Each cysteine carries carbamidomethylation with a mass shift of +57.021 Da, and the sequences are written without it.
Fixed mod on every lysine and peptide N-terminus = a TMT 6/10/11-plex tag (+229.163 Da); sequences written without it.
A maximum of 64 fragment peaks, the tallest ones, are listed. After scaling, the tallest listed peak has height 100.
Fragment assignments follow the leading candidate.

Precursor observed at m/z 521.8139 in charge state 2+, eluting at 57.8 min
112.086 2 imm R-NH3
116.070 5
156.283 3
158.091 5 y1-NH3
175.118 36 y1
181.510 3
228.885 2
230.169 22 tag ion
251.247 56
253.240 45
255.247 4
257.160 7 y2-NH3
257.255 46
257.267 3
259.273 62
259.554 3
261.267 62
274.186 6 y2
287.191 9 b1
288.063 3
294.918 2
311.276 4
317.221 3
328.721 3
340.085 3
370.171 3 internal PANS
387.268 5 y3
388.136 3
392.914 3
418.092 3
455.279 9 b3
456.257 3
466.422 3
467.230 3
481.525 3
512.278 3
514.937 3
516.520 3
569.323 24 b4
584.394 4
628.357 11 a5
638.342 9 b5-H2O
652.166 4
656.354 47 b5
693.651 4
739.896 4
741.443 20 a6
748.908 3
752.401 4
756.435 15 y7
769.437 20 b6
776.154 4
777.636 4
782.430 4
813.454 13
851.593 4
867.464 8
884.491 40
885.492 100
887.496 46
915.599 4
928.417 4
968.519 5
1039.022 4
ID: GPANSLVR
P(correct): 0.99
Close rivals: n/a
Molecular formula: C42[13C]4H80N13[15N]O13 | Monoisotopic mass: 1041.6134 Da | Observed mass: 1041.613 Da

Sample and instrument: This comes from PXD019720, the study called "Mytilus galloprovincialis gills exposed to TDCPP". organism=Mytilus galloprovincialis. Sample details: run type: fraction series; material: gills; mixed conditions: control, solvent control (acetone) and TDCPP 10 µg/L at 7 and 28 days; extract: high pH reversed-phase peptide fraction; fraction: fraction 5. Cleavage enzyme: trypsin. Mass spectrometer: LTQ Orbitrap Elite.